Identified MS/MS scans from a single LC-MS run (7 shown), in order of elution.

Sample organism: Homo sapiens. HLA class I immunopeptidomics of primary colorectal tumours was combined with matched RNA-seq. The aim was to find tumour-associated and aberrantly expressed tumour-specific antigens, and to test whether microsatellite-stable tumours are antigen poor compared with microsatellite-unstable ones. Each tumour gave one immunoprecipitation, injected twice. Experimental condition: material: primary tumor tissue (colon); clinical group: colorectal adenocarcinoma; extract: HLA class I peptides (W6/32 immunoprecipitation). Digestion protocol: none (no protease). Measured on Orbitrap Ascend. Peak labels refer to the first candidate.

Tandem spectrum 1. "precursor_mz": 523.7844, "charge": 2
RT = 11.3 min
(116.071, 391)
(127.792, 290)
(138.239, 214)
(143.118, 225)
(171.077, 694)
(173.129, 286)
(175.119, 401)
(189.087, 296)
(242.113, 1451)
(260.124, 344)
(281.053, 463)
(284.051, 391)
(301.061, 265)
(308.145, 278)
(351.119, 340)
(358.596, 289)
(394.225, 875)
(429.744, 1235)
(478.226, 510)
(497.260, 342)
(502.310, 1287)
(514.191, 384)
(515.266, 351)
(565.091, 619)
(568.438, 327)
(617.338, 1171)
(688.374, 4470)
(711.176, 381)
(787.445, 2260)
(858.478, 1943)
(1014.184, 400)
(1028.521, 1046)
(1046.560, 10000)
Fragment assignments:
- y1 +R, 175.119
- y4 +AQK, 502.310
- y5 +D, 617.338
- y6 +A, 688.374
- y7 +V, 787.445
- y7 2+, 394.225
- y8 +A, 858.478
- y8 2+, 429.744
- b2 +ST, 189.087
- b3 +A, 260.124
- b2-H2O, 171.077
- b3-H2O, 242.113
- parent-NH3 2+, 515.266
- parent, 1046.560
Rank 1: STAVADAQKR
Conf.: 99%
Formula: C42H75N15O16

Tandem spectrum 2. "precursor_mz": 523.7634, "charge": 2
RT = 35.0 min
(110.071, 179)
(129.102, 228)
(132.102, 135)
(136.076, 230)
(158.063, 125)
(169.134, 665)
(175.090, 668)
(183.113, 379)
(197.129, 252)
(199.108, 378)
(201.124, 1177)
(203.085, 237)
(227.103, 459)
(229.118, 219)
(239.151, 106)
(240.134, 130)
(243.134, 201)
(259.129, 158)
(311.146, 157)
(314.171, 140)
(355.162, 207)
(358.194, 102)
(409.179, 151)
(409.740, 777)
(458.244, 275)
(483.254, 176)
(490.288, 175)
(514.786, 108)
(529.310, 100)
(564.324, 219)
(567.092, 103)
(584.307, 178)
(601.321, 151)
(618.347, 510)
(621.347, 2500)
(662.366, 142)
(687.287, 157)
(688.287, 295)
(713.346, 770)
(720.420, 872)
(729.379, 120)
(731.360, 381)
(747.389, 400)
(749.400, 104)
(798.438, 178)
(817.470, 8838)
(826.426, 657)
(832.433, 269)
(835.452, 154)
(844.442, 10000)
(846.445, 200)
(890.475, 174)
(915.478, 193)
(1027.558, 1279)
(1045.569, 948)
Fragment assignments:
- y1 +L, 132.102
- y4 +KTE, 490.288
- y5 +Q, 618.347
- y6 +E, 747.389
- y7 +P, 844.442
- y8 +A, 915.478
- y8 2+, 458.244
- b2 +MA, 203.085
- y2-H2O, 243.134
- y5-NH3, 601.321
- y6-H2O, 729.379
- y7-H2O, 826.426
- a2, 175.090
- int(PEQ), 355.162
- int(PEQK), 483.254
- int(PEQKT), 584.307
- int(PEQKTE), 713.346
Rank 1: MAPEQKTEL
Conf.: 99%
Formula: C44H75N11O16S
Probable co-eluting peptide: EVPVGGFKGR, 2+, precursor 523.29. Ions: b2 229.118, y5 564.324, y6 621.347, y7 720.420, y8 817.470

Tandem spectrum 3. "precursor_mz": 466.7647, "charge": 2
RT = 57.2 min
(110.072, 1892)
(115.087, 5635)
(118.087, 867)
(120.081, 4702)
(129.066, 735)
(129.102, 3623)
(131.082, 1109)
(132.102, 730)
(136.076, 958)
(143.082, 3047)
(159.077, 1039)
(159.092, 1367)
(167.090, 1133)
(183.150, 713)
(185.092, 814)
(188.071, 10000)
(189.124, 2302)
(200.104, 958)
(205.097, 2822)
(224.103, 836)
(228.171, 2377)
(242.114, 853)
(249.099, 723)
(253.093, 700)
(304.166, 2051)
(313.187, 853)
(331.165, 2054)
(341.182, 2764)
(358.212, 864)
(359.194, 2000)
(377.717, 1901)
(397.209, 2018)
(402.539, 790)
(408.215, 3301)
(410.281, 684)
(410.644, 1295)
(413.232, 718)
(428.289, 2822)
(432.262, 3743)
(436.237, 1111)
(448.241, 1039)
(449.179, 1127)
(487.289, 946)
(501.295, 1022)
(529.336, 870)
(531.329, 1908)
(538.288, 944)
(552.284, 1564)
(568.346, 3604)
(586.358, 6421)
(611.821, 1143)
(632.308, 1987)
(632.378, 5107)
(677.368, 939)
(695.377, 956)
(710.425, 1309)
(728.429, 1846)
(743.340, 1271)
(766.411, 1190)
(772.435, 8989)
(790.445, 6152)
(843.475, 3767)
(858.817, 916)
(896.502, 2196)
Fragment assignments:
- y1 +W, 205.097
- y2 +V, 304.166
- y3 +K, 432.262
- y4 +V, 531.329
- y5 +T, 632.378
- y7 +GT, 790.445
- b2 +AA, 143.082
- b3 +G, 200.104
- b8, 728.429
- y6-H2O 2+, 358.212
- y7-H2O, 772.435
- y8-H2O, 843.475
- b8-H2O, 710.425
- a2, 115.087
- int(GTTV), 359.194
- int(TVKV), 428.289
- imm(W), 159.092
Rank 1: AAGTTVKVW
Conf.: 99%
Formula: C43H69N11O12

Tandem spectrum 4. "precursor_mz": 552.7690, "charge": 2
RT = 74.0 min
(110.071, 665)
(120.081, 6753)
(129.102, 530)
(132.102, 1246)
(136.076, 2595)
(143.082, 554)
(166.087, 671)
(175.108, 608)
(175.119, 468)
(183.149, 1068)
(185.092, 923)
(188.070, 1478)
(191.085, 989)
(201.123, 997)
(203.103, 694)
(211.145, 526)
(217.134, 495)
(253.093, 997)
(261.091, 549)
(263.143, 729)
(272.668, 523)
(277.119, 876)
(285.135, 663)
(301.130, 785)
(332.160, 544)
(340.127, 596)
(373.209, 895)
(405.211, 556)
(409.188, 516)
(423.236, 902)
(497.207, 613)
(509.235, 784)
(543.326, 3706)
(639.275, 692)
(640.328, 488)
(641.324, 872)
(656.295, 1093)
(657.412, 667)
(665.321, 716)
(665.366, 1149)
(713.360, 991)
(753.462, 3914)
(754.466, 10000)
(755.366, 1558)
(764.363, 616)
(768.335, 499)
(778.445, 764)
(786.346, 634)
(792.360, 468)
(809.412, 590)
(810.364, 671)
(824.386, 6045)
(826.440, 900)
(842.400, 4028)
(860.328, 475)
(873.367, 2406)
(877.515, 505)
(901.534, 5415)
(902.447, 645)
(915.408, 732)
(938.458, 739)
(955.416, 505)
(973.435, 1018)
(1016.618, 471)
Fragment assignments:
- y1 +L, 132.102
- y2 +M, 263.143
- b2 +YH, 301.130
- b5 +AHF, 656.295
- b6 +V, 755.366
- b7 +S, 842.400
- b8 +M, 973.435
- y3-H2O, 332.160
- b7-H2O, 824.386
- b8-H2O, 955.416
- imm(H), 110.071
- imm(F), 120.081
- imm(Y), 136.076
Rank 1: YHAHFVSML
Conf.: 99%
Formula: C52H73N13O12S

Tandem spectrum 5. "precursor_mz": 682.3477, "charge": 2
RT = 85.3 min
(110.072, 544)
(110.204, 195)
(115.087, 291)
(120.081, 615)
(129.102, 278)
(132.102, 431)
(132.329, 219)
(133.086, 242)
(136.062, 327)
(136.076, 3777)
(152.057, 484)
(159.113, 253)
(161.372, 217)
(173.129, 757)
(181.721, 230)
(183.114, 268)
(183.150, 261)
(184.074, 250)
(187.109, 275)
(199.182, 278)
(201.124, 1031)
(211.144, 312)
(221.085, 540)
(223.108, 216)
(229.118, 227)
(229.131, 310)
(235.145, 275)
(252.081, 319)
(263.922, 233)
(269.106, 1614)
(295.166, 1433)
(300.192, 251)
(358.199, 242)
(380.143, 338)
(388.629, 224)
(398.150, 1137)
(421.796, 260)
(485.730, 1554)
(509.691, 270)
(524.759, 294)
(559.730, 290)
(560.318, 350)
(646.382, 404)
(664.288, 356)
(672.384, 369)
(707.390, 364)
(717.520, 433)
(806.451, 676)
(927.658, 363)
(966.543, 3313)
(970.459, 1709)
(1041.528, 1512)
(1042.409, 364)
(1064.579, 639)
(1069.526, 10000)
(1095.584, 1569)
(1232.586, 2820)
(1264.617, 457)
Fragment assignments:
- y1 +L, 132.102
- y2 +Y, 295.166
- y8, 966.543
- y9 +E, 1095.584
- b2 +MH, 269.106
- b3 +E, 398.150
- b8, 970.459
- b8 2+, 485.730
- b9 +V, 1069.526
- b10 +Y, 1232.586
- b3-H2O, 380.143
- a9, 1041.528
- int(PRTFAV), 672.384
- imm(H), 110.072
- imm(F), 120.081
- imm(Y), 136.076
Rank 1: MHEPRTFAVYL
Conf.: 99%
Formula: C63H94N16O16S

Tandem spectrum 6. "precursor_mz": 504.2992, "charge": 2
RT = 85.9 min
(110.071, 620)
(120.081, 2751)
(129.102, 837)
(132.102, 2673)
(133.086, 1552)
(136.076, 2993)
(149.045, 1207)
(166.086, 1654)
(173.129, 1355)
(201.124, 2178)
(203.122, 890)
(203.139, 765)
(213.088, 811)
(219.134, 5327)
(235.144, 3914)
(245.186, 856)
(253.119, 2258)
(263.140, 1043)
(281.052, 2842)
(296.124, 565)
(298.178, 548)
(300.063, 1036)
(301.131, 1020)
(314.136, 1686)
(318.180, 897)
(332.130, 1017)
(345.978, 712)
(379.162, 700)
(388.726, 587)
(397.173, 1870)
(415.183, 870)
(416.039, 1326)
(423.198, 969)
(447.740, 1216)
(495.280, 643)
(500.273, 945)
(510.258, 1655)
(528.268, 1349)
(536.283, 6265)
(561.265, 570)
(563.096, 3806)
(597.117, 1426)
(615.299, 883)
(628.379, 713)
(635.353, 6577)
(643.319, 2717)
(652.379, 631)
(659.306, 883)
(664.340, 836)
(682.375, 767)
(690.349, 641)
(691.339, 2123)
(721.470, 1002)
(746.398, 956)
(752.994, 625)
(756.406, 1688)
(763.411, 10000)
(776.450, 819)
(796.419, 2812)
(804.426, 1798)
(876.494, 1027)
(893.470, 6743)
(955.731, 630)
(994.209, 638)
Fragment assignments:
- y1 +I, 132.102
- y2 +I, 245.186
- b4, 423.198
- b5 +L, 536.283
- b6 +V, 635.353
- b6 2+, 318.180
- b7 +Q, 763.411
- b8 +I, 876.494
- imm(H), 110.071
Rank 1: VHDALVQII
Conf.: 99%
Formula: C46H78N12O13

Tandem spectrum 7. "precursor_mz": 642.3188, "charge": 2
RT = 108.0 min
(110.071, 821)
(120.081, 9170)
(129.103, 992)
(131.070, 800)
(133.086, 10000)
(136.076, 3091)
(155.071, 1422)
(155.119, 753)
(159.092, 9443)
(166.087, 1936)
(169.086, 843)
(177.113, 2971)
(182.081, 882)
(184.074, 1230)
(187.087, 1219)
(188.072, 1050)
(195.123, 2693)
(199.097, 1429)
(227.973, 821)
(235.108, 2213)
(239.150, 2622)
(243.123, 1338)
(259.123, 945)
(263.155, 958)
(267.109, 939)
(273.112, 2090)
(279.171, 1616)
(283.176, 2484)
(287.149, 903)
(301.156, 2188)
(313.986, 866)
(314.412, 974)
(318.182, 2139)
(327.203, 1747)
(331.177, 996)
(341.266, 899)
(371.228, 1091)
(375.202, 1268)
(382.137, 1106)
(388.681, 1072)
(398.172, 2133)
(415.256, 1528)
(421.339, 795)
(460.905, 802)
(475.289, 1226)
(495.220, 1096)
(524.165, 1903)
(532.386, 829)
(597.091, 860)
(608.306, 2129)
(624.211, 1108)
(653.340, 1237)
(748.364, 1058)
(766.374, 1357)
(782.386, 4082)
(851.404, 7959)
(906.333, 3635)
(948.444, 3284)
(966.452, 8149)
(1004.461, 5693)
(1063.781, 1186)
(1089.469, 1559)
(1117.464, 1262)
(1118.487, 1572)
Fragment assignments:
- y2 +WL, 318.182
- b2 +EH, 267.109
- b3 +D, 382.137
- b4 +L, 495.220
- b5 +L, 608.306
- b7 +GT, 766.374
- b9 +EA, 966.452
- b7-H2O, 748.364
- b9-H2O, 948.444
- imm(H), 110.071
- imm(W), 159.092
Rank 1: EHDLLGTEAWL
Conf.: 99%
Formula: C58H86N14O19